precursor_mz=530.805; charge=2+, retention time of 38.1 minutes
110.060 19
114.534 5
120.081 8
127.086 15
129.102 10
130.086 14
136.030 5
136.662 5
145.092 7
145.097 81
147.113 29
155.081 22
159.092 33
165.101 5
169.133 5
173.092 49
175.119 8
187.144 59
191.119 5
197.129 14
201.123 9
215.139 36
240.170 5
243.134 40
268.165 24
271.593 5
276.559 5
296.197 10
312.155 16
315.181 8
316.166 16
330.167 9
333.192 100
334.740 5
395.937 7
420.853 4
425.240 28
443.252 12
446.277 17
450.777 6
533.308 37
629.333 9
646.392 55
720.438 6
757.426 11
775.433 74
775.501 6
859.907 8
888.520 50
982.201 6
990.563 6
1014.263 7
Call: ATLELSLWK (99%)
Molecular formula: C50H81N11O14 | Explained intensity: 80% | Order not shown by the fragments: A1-T2
Assignments:
m/z 129.102: y1-H2O
m/z 130.086: y1-NH3
m/z 145.097: a2
m/z 147.113: y1
m/z 155.081: b2-H2O
m/z 159.092: immonium W
m/z 173.092: b2
m/z 187.144: int(TL-CO)
m/z 197.129: int(TL-H2O)
m/z 201.123: int(LS)
m/z 215.139: int(TL)
m/z 243.134: int(LE)
m/z 268.165: b3-H2O
m/z 312.155: int(ELS-H2O)
m/z 315.181: y2-H2O
m/z 316.166: y2-NH3
m/z 330.167: int(ELS)
m/z 333.192: y2
m/z 443.252: int(LELS)
m/z 446.277: y3
m/z 533.308: y4
m/z 646.392: y5
m/z 757.426: y6-H2O
m/z 775.433: y6
m/z 888.520: y7

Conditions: Protein digestion was performed with trypsin. Spectra were acquired on Q Exactive.